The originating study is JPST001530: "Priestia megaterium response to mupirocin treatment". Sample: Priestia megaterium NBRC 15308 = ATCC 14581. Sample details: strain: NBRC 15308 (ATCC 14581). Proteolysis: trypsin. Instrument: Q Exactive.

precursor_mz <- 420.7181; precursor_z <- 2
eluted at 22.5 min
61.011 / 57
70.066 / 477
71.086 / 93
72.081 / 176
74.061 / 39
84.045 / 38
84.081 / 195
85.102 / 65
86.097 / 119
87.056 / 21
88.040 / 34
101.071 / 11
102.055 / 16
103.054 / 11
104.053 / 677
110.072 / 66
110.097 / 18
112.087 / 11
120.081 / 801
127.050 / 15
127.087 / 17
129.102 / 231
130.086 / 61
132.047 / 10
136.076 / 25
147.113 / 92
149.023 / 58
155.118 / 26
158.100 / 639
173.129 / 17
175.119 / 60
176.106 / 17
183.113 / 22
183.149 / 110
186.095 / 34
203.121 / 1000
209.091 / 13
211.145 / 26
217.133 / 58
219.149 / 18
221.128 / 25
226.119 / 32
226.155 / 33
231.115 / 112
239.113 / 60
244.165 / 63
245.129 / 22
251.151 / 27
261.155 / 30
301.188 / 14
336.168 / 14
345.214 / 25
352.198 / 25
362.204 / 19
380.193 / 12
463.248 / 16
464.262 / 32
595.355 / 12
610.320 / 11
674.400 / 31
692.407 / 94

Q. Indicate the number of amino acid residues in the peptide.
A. 7 amino acid residues.

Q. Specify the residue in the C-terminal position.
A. That is lysine (K).

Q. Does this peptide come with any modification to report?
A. Negative.

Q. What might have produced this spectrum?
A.
1) MVFTTNK (confidence 99%)

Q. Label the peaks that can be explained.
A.
mz,ion
72.081,imm. V
74.061,imm. T
84.081,imm. K-NH3
87.056,imm. N
104.053,imm. M
120.081,imm. F
129.102,y1-H2O
130.086,y1-NH3
147.113,y1
203.121,a2
231.115,b2
261.155,y2
362.204,y3
463.248,y4
610.320,y5

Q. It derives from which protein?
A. Chemotaxis protein (BG04_4857, A0A0B6AZU4), residues 251 to 257.